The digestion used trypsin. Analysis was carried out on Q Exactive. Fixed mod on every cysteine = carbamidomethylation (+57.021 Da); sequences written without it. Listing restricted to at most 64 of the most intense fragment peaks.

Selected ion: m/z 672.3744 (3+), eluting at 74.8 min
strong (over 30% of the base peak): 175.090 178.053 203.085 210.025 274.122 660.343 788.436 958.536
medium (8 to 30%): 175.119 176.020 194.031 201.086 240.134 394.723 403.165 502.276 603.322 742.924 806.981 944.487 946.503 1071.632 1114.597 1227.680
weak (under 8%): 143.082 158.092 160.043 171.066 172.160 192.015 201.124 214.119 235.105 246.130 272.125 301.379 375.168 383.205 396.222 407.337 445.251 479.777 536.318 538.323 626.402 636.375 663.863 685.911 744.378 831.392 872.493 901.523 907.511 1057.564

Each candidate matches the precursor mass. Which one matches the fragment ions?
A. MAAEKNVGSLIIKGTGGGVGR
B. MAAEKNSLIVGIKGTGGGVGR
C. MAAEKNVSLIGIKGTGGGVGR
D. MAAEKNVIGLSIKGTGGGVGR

C, which is MAAEKNVSLIGIKGTGGGVGR. Count of matched b and y ions: 18 for A, 19 for B, 24 for C and 18 for D.

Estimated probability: 0.99
Fragment assignments: 143.082: AA internal, 158.092: y1-NH3+, 175.090: a2+, 175.119: y1+, 201.086: AE internal, 201.124: SL internal, 203.085: b2+, 214.119: NV internal, 246.130: a3+, 272.125: AAE internal, 274.122: b3+, 375.168: a4+, 394.723: y9++, 403.165: b4+, 445.251: y5+, 479.777: y11++, 502.276: y6+, 536.318: y12++, 603.322: y7+, 636.375: y14++, 660.343: y8+, 685.911: y15++, 742.924: y16++, 744.378: b7+, 788.436: y9+, 806.981: y17++, 901.523: y10+, 944.487: b9+, 958.536: y11+, 1057.564: b10+, 1071.632: y12+, 1114.597: b11+, 1227.680: b12+